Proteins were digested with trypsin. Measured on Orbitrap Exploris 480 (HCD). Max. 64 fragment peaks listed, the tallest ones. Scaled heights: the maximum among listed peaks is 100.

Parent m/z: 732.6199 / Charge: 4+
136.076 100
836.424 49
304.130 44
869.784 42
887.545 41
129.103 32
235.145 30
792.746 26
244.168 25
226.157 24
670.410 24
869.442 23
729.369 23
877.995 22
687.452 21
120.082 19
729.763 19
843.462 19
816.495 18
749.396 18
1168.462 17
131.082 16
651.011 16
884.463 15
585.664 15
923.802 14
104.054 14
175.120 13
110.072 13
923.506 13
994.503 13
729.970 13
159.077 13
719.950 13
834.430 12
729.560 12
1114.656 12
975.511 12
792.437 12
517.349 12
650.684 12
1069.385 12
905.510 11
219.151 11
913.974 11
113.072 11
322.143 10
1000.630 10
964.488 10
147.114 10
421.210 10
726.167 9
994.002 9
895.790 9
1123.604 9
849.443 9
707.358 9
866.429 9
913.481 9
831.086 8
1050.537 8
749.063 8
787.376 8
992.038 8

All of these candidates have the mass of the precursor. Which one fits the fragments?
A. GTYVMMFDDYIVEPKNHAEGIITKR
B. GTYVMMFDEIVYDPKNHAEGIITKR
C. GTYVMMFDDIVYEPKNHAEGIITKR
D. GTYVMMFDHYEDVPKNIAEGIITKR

Best fit: D
Matches (b and y ions) = 14 for A, 14 for B, 16 for C and 19 for D.

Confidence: very high
Fragment matches:
- imm(Y), 136.076
- y21+++, 836.424
- b3-H2O, 304.130
- y22+++ iso1, 869.784
- y8, 887.545
- y20+++, 792.746
- internal PK, 226.157
- y12++, 670.410
- y22+++, 869.442
- y6, 687.452
- imm(F), 120.082
- y7, 816.495
- y19+++ iso1, 749.396
- a2, 131.082
- y23+++, 923.802
- imm(M), 104.054
- y1, 175.120
- imm(H), 110.072
- y16++, 923.506
- b2, 159.077
- y13++, 719.950
- y10, 1114.656
- y4, 517.349
- b3, 322.143
- y9, 1000.630
- b4, 421.210
- y19+++, 749.063
- y17++, 992.038